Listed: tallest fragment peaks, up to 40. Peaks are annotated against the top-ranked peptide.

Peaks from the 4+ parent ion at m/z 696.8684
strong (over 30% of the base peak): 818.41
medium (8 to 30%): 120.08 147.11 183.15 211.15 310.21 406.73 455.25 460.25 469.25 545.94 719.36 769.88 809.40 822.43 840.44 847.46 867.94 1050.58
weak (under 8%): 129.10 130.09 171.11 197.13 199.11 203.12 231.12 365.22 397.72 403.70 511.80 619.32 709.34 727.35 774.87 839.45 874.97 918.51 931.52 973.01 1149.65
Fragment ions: {"Imm-F": 120.08, "y(1)-H2O": 129.10, "y(1)-NH3": 130.09, "y(1)": 147.11, "internal PT-CO": 171.11, "internal IP-CO": 183.15, "internal VP": 197.13, "internal PT": 199.11, "internal IP": 211.15, "internal PIV": 310.21, "b(9)-H2O^2": 460.25, "b(9)^2": 469.25, "y(15)^3": 545.94, "y(11)^2": 619.32, "b(7)-H2O": 709.34, "y(13)^2": 719.36, "b(7)": 727.35, "y(14)^2": 769.88, "y(15)-H2O^2": 809.40, "y(15)^2": 818.41, "b(8)-H2O": 822.43, "b(8)": 840.44, "y(8)": 847.46, "y(16)^2": 867.94, "y(18)^2": 973.01, "b(10)": 1050.58, "b(11)": 1149.65}
Possible identities:
1. [Acetyl]-FGKHGGTIPIVPTAEFQDRISGASEK - good
Calculated monoisotopic mass: 2783.4242 Da | Error: +7.3 ppm | Matched intensity: 82% | Bond coverage: 10 of 25 | Taxon: Homo sapiens

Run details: Sample source (organism): Homo sapiens. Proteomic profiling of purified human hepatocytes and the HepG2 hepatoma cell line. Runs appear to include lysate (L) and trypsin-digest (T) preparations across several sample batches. Recorded for this sample: method: Q Exactive, LC-MS/MS. Digestion of the proteins employed trypsin. Fragmentation used: HCD.